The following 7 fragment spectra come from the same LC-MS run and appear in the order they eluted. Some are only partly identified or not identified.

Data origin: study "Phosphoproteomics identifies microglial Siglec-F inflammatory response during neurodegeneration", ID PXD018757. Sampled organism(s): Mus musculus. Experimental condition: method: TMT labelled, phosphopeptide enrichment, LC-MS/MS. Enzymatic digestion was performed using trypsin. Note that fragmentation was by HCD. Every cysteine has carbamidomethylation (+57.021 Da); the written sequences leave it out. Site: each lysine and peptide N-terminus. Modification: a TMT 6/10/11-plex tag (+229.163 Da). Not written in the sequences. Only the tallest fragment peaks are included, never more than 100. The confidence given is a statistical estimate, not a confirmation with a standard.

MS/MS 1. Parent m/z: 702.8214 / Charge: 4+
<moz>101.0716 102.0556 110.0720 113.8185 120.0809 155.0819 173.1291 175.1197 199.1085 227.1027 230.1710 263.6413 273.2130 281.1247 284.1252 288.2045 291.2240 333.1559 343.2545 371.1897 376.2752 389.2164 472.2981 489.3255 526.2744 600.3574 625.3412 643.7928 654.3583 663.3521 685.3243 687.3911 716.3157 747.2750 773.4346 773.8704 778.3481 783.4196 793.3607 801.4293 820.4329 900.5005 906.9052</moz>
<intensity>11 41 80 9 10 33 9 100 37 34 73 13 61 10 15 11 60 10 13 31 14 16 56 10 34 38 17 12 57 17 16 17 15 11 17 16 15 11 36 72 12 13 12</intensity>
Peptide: LEQSNVPEGPGSGTGDES[+79.9663]SGPRGER
Match confidence: 30%
Other possibilities: LEQSNVPEGPGSGTGDESS[+79.9663]GPRGER (confidence 25%); LEQSNVPEGPGSGT[+79.9663]GDESSGPRGER (confidence 25%); LEQSNVPEGPGS[+79.9663]GTGDESSGPRGER (confidence 10%)
The fragments leave the site open.
Fragment annotation for the leading candidate: 101.07 is immonium Q, 102.06 is immonium E, 175.12 is y1, 230.17 is intact tag, 284.13 is int(PEG), 343.25 is b1, 371.19 is y7-17^2+, 472.30 is b2, 600.36 is b3, 643.79 is y13-98^2+, 687.39 is b4, 773.43 is a5, 783.42 is b5-18, 801.43 is b5, 900.50 is b6

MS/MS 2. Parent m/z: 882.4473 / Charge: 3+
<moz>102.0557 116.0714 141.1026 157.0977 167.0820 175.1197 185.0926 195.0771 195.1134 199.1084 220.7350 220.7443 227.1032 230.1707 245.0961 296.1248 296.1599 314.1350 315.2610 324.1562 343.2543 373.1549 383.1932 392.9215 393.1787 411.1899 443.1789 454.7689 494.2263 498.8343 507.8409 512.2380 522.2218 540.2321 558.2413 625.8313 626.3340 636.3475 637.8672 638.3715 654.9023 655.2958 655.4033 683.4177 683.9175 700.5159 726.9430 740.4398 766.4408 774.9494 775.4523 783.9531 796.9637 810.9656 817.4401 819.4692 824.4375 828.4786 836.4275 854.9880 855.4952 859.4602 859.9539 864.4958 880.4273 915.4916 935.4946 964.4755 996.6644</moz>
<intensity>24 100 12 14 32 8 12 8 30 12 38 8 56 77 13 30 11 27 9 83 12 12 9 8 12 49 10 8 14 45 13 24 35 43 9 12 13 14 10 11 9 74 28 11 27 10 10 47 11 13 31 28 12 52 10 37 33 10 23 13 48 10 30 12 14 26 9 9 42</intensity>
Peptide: LKLGGS[+79.9663]PTNGNSAAPSPPESEP
Match confidence: 98%
Modifications: phosphorylation on S6 | Backbone bonds with an ion: 5 of 21
Fragment annotation: 102.06 is immonium E, 116.07 is y1, 157.10 is int(PS-28), 167.08 is int(PS-18), 185.09 is int(PS), 195.11 is int(PP), 199.11 is int(PT), 227.10 is y2-18, 230.17 is intact tag, 314.14 is y3-18, 315.26 is a1, 324.16 is int(PPE), 343.25 is b1, 411.19 is int(SPPE), 443.18 is y4-18, 498.83 is b6-98^2+, 540.23 is y5-18, 558.24 is y5, 637.87 is b8-18^2+, 638.37 is b8-17^2+, 654.90 is b9-98^2+, 655.30 is y6, 683.42 is b10-98^2+, 700.52 is b2, 740.44 is b11-98^2+, 783.95 is b12-98^2+, 819.47 is b13-98^2+, 824.44 is b12-17^2+, 854.99 is b14-98^2+, 859.46 is b13-18^2+, 859.95 is b13-17^2+, 996.66 is b6-98

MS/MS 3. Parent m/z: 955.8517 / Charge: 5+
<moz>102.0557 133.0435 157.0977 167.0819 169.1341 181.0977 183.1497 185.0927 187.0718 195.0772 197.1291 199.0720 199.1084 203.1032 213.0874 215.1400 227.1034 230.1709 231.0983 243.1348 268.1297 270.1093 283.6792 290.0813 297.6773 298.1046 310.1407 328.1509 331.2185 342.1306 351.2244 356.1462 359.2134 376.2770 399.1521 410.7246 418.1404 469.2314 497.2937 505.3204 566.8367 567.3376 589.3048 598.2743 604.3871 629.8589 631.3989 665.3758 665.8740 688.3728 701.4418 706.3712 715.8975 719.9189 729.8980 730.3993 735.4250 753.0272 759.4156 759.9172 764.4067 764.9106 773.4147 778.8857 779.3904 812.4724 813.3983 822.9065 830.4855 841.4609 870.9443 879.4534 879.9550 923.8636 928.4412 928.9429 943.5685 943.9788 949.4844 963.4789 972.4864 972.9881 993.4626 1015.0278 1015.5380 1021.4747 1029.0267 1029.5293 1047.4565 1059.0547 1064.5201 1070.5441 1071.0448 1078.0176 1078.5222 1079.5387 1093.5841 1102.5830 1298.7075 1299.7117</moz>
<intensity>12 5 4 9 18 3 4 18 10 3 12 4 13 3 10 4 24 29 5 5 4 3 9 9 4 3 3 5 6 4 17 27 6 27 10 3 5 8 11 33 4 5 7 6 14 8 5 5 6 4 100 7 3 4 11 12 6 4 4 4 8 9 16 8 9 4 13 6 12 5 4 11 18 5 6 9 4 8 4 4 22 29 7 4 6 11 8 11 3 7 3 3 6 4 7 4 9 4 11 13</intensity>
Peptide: ETEVSKGS[+79.9663]AESPDEGITTTEGEGECEQTPEELEPVEK
Match confidence: 85%
Other possibilities: ETEVS[+79.9663]KGSAESPDEGITTTEGEGECEQTPEELEPVEK (confidence 15%)
The fragments leave the site open.
Modifications: phosphorylation on S8 | Backbone bonds with an ion: 16 of 36
Fragment annotation for the leading candidate: 102.06 is immonium E, 133.04 is immonium C(cam), 157.10 is int(SP-28), 167.08 is int(SP-18), 169.13 is int(PV-28), 181.10 is int(TP-18), 185.09 is int(SP), 187.07 is int(EG), 197.13 is int(PV), 199.11 is int(TP), 203.10 is int(TT), 213.09 is int(PD), 215.14 is int(IT), 227.10 is int(PE), 230.17 is intact tag, 231.10 is int(TE), 243.13 is int(EL), 290.08 is int(EC), 310.14 is int(TPE-18), 328.15 is int(TPE), 331.22 is a1, 342.13 is int(PDE), 351.22 is y4^2+, 356.15 is int(PEE), 359.21 is b1, 376.28 is y1, 399.15 is int(PDEG), 418.14 is int(CEQ), 469.23 is int(PEEL), 505.32 is y2, 566.84 is b6^2+, 567.34 is b6^2+ iso1, 589.30 is b3, 598.27 is int(PEELE), 604.39 is y3, 629.86 is b8-98^2+, 665.38 is b9-98^2+, 665.87 is b9-98^2+ iso1, 688.37 is b4, 701.44 is y4, 729.90 is b10-98^2+, 730.40 is b10-98^2+ iso1, 764.41 is y11^2+, 764.91 is y11^2+ iso1, 773.41 is b11-98^2+, 778.89 is b10^2+, 779.39 is b10^2+ iso1, 812.47 is y5-18, 813.40 is b11-18^2+, 830.49 is y5, 879.45 is b13-98^2+, 879.96 is b13-98^2+ iso1, 928.44 is b13^2+, 928.94 is b13^2+ iso1, 943.57 is y6, 943.98 is b14-98^2+, 972.49 is b15-98^2+, 972.99 is b15-98^2+ iso1, 993.46 is y15-17^2+, 1021.47 is b15^2+, 1029.03 is b16-98^2+, 1029.53 is b16-98^2+ iso1, 1078.02 is b16^2+, 1078.52 is b16^2+ iso1, 1298.71 is y9, 1299.71 is y9 iso1

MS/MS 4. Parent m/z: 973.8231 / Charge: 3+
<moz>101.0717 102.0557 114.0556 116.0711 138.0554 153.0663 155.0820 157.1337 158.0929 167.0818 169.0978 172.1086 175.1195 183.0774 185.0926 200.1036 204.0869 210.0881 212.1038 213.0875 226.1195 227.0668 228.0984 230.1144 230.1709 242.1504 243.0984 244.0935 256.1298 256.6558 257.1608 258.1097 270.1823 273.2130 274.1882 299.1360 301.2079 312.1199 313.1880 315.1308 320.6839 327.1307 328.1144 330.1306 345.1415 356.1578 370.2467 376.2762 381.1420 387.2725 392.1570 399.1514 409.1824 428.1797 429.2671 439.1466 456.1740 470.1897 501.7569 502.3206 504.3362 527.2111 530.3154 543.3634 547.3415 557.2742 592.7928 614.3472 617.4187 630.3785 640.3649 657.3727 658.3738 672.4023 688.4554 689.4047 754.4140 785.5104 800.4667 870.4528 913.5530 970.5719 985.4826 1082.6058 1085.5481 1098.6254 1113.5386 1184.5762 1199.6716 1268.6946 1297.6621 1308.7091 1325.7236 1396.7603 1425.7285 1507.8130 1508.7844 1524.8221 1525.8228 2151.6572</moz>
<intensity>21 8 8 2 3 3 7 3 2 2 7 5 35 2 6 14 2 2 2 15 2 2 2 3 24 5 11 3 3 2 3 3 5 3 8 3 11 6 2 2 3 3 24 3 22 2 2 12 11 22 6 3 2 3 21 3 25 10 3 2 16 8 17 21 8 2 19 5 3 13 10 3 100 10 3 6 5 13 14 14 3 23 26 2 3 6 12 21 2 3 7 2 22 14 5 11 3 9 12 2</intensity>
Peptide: AQTQPDDQAIQAGS[+79.9663]TQGLQEGVLVR
Match confidence: 90%
Other possibilities: AQTQPDDQAIQAGST[+79.9663]QGLQEGVLVR (confidence 10%)
The fragments leave the site open.
Modifications: phosphorylation on S14 | Backbone bonds with an ion: 20 of 24
Fragment annotation for the leading candidate: 101.07 is immonium Q, 102.06 is immonium E, 158.09 is y1-17, 172.11 is int(QA-28), 175.12 is y1, 185.09 is int(PD-28), 200.10 is int(QA), 212.10 is int(QT-18), 213.09 is int(PD), 226.12 is int(QP), 230.11 is int(QT), 230.17 is intact tag, 242.15 is int(IQ), 244.09 is int(DQ), 257.16 is y2-17, 258.11 is int(QE), 270.18 is int(GVL), 273.21 is a1, 274.19 is y2, 301.21 is b1, 313.19 is int(QAI), 315.13 is int(DQA), 328.11 is int(PDD), 370.25 is y3-17, 387.27 is y3, 429.27 is b2, 456.17 is int(QPDD), 502.32 is a3, 527.21 is int(PDDQA), 530.32 is b3, 543.36 is y5, 630.38 is a4, 640.36 is b4-18, 658.37 is b4, 672.40 is y6, 800.47 is y7, 870.45 is b6, 913.55 is y8, 970.57 is y9, 985.48 is b7, 1085.55 is a8, 1098.63 is y10, 1113.54 is b8, 1184.58 is b9, 1199.67 is y11, 1268.69 is y12-98, 1297.66 is b10, 1325.72 is y13-98, 1396.76 is y14-98, 1425.73 is b11, 1524.82 is y15-98, 1525.82 is y15-98 iso1

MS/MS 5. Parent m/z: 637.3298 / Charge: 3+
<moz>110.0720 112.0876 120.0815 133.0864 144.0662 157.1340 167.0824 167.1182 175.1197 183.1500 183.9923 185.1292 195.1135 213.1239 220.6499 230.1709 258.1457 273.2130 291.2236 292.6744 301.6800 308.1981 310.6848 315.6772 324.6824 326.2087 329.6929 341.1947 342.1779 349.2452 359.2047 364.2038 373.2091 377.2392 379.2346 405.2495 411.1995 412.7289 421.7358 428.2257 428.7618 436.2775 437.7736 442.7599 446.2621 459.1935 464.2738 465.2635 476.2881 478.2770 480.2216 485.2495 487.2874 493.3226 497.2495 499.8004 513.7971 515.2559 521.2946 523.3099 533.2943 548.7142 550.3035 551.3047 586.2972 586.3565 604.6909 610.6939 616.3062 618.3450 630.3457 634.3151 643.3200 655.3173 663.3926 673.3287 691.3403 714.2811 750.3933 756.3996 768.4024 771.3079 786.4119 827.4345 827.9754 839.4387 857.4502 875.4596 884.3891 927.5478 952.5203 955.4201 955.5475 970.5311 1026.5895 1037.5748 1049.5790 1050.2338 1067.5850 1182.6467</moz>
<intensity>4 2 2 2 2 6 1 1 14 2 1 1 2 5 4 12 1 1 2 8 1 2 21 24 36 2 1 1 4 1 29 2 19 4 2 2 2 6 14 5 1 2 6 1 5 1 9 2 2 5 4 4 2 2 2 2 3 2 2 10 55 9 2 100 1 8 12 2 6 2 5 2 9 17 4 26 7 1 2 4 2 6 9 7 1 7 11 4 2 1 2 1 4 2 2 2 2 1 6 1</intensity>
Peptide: FSSPPPLAIGTSS[+79.9663]PSR
Match confidence: 95%
Modifications: phosphorylation on S13 | Backbone bonds with an ion: 9 of 15
Fragment annotation: 112.09 is immonium R-17, 120.08 is immonium F, 157.13 is int(LA-28), 167.12 is int(PP-28), 175.12 is y1, 185.13 is int(LA), 195.11 is int(PP), 230.17 is intact tag, 308.20 is int(PPL), 341.19 is y3-18, 342.18 is y3-17, 349.25 is a1, 359.20 is y3, 377.24 is b1, 379.23 is int(PPLA), 405.25 is int(PPPL), 428.23 is y4-98, 436.28 is a2, 446.26 is b2-18, 464.27 is b2, 476.29 is int(PPPLA), 515.26 is y5-98, 523.31 is a3, 533.29 is b3-18, 551.30 is b3, 616.31 is y6-98, 630.35 is b4-18, 673.33 is y7-98, 714.28 is y6, 771.31 is y7, 786.41 is y8-98, 857.45 is y9-98, 884.39 is y8, 927.55 is a7, 955.42 is y9, 955.55 is b7, 970.53 is y10-98, 1026.59 is b8, 1067.59 is y11-98

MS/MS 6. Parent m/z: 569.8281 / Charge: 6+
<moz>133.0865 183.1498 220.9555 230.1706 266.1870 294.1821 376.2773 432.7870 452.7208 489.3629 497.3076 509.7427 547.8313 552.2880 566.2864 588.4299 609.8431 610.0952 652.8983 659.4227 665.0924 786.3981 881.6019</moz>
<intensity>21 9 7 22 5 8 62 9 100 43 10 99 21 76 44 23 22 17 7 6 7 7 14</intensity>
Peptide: SSNRDDNLPLTEAVRPKT[+79.9663]PPVVIK
Match confidence: 85%
Other possibilities: SSNRDDNLPLT[+79.9663]EAVRPKTPPVVIK (confidence 5%)
The fragments leave the site open.
Modifications: phosphorylation on T18 | Backbone bonds with an ion: 8 of 23
Fragment annotation for the leading candidate: 230.17 is intact tag, 294.18 is int(PPV), 376.28 is y1, 452.72 is b6^2+, 489.36 is y2, 509.74 is b7^2+, 566.29 is b8^2+, 588.43 is y3, 786.40 is b12^2+, 881.60 is y6

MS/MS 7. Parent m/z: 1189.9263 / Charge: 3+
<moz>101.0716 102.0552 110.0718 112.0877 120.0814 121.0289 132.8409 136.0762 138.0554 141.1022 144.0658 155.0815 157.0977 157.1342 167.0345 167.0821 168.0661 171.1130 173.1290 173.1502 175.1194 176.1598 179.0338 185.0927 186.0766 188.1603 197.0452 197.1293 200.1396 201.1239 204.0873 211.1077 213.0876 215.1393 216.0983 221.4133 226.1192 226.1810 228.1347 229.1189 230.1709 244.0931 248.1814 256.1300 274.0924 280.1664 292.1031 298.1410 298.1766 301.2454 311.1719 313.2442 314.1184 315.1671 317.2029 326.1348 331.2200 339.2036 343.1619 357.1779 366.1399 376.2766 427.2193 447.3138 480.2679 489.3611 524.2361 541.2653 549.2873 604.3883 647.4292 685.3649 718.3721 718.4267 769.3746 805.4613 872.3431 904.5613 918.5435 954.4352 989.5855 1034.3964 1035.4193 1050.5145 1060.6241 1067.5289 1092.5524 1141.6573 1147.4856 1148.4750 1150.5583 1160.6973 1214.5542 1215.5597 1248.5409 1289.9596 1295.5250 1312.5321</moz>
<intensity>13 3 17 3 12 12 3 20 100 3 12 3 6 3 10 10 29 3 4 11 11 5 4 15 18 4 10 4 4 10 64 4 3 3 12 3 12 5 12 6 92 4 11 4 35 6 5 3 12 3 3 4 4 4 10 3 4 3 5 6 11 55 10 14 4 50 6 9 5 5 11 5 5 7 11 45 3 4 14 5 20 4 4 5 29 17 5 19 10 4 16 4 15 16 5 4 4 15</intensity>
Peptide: SYSSS[+79.9663]SGSLM[+15.9949]PSLENLDLSQVAAISNDLK
Match confidence: 25%
Other possibilities: SYS[+79.9663]SSSGSLM[+15.9949]PSLENLDLSQVAAISNDLK (confidence 25%); SYSSSS[+79.9663]GSLM[+15.9949]PSLENLDLSQVAAISNDLK (confidence 20%); SYSS[+79.9663]SSGSLM[+15.9949]PSLENLDLSQVAAISNDLK (confidence 15%)
The fragments leave the site open.
Fragment annotation for the leading candidate: 101.07 is immonium Q, 102.06 is immonium E, 136.08 is immonium Y, 230.17 is intact tag, 280.17 is int(PSL-18), 298.18 is int(PSL), 315.17 is int(SQV), 317.20 is b1, 343.16 is int(NLD), 357.18 is int(LEN), 376.28 is y1, 427.22 is int(PSLE), 480.27 is b2, 489.36 is y2, 541.27 is int(PSLEN), 549.29 is b3-18, 604.39 is y3, 718.43 is y4, 805.46 is y5, 918.54 is y6, 954.44 is b8-98, 989.59 is y7, 1034.40 is b8-18, 1060.62 is y8, 1067.53 is b9-98, 1147.49 is b9-18, 1214.55 is b10-98, 1215.56 is b10-98 iso1, 1248.54 is b10-64, 1312.53 is b10